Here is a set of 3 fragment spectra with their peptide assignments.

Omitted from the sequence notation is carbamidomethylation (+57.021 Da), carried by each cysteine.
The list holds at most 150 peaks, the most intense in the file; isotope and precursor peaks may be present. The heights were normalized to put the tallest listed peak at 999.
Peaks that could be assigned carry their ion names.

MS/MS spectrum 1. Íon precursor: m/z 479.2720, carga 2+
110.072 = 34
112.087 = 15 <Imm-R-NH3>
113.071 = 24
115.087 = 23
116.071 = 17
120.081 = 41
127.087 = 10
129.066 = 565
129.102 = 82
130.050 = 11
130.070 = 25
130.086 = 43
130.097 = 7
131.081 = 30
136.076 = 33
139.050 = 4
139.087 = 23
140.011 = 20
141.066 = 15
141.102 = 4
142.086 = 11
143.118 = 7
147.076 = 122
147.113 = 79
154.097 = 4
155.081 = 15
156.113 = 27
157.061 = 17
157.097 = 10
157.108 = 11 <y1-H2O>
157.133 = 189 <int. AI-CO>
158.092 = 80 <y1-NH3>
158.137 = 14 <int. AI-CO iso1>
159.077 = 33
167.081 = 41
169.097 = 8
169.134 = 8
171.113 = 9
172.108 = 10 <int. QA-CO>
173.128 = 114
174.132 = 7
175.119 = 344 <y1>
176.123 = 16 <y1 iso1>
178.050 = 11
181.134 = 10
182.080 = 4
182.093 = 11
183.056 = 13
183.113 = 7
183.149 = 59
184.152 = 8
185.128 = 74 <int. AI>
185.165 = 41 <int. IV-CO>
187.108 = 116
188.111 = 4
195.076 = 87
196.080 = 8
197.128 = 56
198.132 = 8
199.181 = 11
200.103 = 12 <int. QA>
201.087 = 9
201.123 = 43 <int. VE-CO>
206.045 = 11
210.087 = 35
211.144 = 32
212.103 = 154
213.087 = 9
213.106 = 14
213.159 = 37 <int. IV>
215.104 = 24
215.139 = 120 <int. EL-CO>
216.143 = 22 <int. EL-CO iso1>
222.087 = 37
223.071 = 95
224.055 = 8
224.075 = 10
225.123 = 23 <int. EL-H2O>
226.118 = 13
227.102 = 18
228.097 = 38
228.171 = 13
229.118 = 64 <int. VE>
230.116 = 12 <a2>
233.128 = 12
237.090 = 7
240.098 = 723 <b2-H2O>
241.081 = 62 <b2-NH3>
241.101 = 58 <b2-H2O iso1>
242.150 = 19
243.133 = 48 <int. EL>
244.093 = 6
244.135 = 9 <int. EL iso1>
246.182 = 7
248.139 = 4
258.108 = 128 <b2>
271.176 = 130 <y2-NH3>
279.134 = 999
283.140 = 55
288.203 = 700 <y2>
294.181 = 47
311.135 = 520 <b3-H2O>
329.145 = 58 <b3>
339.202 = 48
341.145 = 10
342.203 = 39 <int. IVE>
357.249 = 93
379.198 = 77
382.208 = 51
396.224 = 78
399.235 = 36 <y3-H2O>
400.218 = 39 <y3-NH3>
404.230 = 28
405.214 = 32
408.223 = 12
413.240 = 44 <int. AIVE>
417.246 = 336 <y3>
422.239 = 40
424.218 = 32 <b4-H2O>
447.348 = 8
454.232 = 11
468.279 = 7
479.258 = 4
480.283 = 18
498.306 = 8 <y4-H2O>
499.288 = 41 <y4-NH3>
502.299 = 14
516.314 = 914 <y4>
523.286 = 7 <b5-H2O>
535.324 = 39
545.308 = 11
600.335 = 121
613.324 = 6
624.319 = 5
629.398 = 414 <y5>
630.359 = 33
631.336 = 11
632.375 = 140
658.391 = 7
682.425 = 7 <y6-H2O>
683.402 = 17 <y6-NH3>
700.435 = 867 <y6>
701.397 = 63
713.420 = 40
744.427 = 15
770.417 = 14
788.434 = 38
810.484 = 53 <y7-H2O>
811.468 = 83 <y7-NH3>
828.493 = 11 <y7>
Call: EQAIVELR
Certainty: high

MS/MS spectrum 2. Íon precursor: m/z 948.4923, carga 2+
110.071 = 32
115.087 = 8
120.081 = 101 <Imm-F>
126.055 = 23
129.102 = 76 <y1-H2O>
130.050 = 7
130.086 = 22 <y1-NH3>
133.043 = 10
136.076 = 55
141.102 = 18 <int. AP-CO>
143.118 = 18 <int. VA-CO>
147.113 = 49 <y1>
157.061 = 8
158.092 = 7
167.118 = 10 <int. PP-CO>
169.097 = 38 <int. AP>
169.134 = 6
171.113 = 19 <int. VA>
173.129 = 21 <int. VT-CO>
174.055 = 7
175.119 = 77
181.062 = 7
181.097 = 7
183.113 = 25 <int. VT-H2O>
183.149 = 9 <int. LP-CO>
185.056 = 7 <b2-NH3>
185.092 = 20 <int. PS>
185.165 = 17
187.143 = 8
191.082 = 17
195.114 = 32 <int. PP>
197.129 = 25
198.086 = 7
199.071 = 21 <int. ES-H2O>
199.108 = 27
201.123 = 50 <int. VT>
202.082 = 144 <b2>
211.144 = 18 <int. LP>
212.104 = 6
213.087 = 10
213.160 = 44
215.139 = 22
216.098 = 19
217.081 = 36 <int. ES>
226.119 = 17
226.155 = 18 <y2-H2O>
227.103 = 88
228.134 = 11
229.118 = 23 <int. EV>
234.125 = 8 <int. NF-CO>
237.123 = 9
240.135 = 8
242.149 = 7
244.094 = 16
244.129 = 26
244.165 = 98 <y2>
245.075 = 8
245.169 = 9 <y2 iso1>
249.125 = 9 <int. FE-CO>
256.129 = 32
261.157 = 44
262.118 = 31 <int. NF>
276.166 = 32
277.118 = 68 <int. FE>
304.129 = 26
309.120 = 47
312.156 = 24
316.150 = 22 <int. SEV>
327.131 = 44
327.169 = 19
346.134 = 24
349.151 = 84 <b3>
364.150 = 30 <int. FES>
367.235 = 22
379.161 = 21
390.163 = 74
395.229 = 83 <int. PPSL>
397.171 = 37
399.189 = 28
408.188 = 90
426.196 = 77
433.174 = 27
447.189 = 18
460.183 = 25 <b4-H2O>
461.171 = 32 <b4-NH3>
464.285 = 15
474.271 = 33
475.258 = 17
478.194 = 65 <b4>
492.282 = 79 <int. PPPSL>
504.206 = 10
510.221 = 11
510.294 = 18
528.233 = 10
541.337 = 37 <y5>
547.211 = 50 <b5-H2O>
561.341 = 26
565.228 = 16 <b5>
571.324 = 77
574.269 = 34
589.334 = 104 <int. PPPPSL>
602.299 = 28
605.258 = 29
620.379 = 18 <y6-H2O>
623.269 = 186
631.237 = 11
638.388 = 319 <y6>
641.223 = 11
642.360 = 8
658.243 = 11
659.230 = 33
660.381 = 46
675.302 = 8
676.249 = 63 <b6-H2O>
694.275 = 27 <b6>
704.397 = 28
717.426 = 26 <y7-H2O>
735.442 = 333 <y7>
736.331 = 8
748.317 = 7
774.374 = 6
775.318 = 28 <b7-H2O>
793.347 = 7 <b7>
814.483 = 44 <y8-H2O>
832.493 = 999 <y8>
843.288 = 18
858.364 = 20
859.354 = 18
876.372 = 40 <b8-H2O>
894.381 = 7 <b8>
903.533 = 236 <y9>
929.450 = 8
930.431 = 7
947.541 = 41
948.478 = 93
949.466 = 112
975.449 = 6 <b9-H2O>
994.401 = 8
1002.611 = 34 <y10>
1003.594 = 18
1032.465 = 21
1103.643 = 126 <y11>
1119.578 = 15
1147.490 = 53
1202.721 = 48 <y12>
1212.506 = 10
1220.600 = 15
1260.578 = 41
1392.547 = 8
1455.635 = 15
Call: SNFESEVTVAPPPPSLPK
Certainty: high

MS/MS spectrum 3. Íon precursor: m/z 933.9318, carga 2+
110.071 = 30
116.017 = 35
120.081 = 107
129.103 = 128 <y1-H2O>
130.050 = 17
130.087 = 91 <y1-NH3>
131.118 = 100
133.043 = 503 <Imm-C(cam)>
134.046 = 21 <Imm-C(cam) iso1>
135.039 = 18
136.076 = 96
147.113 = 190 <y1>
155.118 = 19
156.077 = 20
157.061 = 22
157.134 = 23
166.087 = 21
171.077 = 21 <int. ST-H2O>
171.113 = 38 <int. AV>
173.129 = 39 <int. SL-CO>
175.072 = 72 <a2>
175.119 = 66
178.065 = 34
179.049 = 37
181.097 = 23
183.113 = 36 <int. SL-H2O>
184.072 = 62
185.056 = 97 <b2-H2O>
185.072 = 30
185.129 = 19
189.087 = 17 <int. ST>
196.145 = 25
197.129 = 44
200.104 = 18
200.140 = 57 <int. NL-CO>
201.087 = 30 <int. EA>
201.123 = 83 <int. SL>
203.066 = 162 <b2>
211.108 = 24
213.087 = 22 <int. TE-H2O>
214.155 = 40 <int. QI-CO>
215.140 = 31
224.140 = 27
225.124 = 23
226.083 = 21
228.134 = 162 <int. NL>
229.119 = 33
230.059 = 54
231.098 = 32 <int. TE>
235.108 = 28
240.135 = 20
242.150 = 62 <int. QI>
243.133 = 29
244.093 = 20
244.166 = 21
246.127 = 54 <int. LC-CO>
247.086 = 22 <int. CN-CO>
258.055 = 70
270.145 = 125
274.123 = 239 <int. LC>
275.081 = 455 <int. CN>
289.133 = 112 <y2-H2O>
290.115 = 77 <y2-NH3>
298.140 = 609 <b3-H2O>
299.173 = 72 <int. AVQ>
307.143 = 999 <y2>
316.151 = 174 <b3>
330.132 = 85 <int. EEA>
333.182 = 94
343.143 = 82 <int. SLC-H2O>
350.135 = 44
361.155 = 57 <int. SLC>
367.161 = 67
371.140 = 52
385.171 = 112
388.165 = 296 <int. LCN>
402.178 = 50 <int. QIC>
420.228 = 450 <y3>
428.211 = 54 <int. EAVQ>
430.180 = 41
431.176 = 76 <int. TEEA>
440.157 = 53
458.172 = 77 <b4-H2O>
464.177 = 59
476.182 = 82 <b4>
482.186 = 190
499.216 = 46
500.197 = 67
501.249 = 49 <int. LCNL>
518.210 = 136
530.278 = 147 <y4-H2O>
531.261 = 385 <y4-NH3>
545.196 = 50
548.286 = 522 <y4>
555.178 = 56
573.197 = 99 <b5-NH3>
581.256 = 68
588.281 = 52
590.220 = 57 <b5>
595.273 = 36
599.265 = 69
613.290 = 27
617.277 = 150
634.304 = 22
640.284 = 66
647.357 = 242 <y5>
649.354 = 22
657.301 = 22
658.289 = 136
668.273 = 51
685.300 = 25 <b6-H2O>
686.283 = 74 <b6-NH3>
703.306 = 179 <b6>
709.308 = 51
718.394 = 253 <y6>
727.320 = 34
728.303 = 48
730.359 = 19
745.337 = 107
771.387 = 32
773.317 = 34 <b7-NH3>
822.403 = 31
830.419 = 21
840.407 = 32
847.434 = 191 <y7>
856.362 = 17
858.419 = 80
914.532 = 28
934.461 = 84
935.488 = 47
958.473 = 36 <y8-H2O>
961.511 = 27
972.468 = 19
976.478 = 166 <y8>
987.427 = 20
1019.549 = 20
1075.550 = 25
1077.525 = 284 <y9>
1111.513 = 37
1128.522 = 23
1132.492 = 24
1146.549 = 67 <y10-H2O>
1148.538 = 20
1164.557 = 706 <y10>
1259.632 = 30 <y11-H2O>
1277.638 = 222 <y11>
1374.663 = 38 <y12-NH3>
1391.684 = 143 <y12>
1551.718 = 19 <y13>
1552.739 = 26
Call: DSLCNLSTEEAVQICK
Certainty: high

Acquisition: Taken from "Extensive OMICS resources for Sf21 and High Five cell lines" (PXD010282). The study covers Spodoptera frugiperda and Trichoplusia ni. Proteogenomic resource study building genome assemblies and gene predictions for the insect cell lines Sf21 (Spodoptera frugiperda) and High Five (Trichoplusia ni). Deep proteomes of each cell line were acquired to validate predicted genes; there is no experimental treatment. Peptides were generated by digestion with trypsin. Peaks come from MaxQuant's processed lists, in which most multiply charged fragments are given as 1+.